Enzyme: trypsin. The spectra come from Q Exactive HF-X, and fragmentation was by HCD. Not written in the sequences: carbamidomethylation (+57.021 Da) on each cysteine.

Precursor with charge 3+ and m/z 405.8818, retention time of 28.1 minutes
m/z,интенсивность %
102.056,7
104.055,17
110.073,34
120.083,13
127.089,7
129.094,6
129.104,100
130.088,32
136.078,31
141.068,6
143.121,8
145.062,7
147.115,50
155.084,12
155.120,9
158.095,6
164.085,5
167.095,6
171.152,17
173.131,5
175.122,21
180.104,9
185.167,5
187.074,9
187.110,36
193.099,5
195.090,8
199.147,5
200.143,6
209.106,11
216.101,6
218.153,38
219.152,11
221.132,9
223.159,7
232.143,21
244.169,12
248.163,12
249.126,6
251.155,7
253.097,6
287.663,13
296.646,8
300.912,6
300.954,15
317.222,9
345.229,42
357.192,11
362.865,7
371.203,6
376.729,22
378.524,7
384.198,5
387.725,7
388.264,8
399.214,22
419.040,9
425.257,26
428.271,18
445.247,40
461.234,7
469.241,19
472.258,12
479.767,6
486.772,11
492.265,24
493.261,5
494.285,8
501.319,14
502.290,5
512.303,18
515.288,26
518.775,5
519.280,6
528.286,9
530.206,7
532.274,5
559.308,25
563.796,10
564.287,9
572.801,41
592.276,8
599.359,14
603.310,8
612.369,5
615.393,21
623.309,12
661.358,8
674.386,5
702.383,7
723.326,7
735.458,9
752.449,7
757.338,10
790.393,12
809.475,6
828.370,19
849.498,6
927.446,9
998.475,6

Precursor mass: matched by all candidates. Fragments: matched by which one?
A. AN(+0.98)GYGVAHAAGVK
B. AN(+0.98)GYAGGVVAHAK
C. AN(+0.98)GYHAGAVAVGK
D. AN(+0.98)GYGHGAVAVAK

Answer: D (AN(+0.98)GYGHGAVAVAK). Matched fragment ions of the b and y series: 8 for A, 8 for B, 6 for C and 14 for D.

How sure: 99%
Fragment assignments:
* 110.073 = Imm-H
* 129.104 = y1-H2O
* 130.088 = y1-NH3
* 136.078 = Imm-Y
* 147.115 = y1
* 187.074 = b2
* 200.143 = y2-H2O
* 216.101 = a3
* 218.153 = y2
* 244.169 = y5++
* 317.222 = y3
* 376.729 = y8++
* 388.264 = y4
* 486.772 = y10++
* 515.288 = y11++
* 564.287 = y12-NH3++
* 572.801 = y12++
* 615.393 = y7
* 752.449 = y8
* 809.475 = y9
* 828.370 = b9
* 998.475 = b11